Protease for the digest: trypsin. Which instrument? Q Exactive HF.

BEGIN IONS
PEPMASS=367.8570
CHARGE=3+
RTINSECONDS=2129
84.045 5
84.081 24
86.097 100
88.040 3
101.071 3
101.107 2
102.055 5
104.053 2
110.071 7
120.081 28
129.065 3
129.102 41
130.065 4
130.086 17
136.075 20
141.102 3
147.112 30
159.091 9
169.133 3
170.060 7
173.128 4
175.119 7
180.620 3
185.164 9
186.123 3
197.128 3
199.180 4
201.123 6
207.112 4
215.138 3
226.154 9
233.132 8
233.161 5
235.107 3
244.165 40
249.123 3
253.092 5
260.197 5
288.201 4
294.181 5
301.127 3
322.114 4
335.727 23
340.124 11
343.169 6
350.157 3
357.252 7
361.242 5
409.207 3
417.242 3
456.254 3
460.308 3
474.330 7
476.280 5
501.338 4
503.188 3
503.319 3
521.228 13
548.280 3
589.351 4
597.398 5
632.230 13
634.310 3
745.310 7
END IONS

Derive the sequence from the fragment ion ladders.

A precursor at m/z 367.8570 with charge 3+ means a neutral mass of 1100.549 Da.

The y ladder begins at 19.018 (water plus a proton) and is read from the C-terminus:
y1 147.112: +128.094 = K
y2 244.165: +97.053 = P
y3 357.252: +113.087 = L/I
Whole peptide (MH+) minus the last y ion: 744.30 = a gap of unknown composition

From a start of one proton (1.007), the b ions read from the N-terminal end:
b? 340.124: +339.117 = a gap of unknown composition
b? 503.188: +163.064 = Y
b? 632.230: +129.042 = E
b? 745.310: +113.080 = L/I
Spacing between the final b ion and MH+ minus water: 338.24 = a gap of unknown composition

These steps get as far as [339.117 Da]YELLPK, leaving the gaps open. Mass does not tell L from I, so L stands for either.

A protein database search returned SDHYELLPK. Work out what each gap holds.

SDH accounts for the 339.117 gap (calc. 339.118).
Peptide mass: 1100.550 Da (calculated).

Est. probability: 0.99
Fragment assignments:
ion	m/z
Imm-L/I	86.097
y1-H2O	129.102
y2	244.165
y1	147.112
Imm-K-NH3	84.081
Imm-Y	136.075
y1-NH3	130.086
b5	632.230
b3	340.124
y2-H2O	226.154
Imm-H	110.071
b6	745.310
y3	357.252
Imm-E	102.055
internal DH	253.092
Imm-E-H2O	84.045
b3-H2O	322.114
b4	503.188
Imm-D	88.040
internal HY	301.127
Imm-K	101.107